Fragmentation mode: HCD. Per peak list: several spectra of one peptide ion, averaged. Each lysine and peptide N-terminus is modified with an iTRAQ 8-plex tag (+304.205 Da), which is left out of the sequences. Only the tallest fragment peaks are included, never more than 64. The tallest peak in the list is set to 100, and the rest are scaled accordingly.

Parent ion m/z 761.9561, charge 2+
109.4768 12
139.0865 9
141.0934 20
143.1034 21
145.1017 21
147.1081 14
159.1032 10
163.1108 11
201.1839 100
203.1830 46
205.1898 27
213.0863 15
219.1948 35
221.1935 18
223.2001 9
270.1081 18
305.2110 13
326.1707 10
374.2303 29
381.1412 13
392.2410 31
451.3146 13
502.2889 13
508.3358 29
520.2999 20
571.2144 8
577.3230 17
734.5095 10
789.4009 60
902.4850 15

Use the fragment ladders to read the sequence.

The 2+ precursor ion, m/z 761.9561, has neutral mass 1521.898 Da.

We read the y series from the C-terminus, starting from water plus a proton (19.018):
y1 451.3146: +432.2968 = K(+304.21)
y2 508.3358: +57.0212 = G
y4 734.5095: +226.1737 = tentatively L/I + L/I
Between the last y ion and the whole peptide (MH+): 788.40 = an unresolved gap

From the N-terminus, the b series, with one proton (1.007) as its origin:
b1 392.2410: +391.2337 = S with the terminal +304.21
b2 520.2999: +128.0589 = Q
b3 577.3230: +57.0231 = G
b5 789.4009: +212.0779 = a gap consistent with D + P
b6 902.4850: +113.0841 = L/I
How far from the last b ion to MH+ minus water? 602.41 = an unresolved gap

From b 902.4850, y 508.3358 and the neutral mass: 113.09 = L/I

Sequence with mass gaps: SQG<gap 212.0779>LLGK. L stands for leucine or isoleucine, which have the same mass.

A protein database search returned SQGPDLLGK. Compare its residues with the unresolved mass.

212.0779: PD, 212.080 by calculation
Whole peptide: calculated 1521.898 Da, measured 1521.898.

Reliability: high
Fragment assignments:
internal GPD: 270.1081
cleaved tag: 305.2110
internal PDL: 326.1707
b1: 392.2410
y1: 451.3146
y2: 508.3358
b2: 520.2999
b3: 577.3230
y4: 734.5095
b5: 789.4009
b6: 902.4850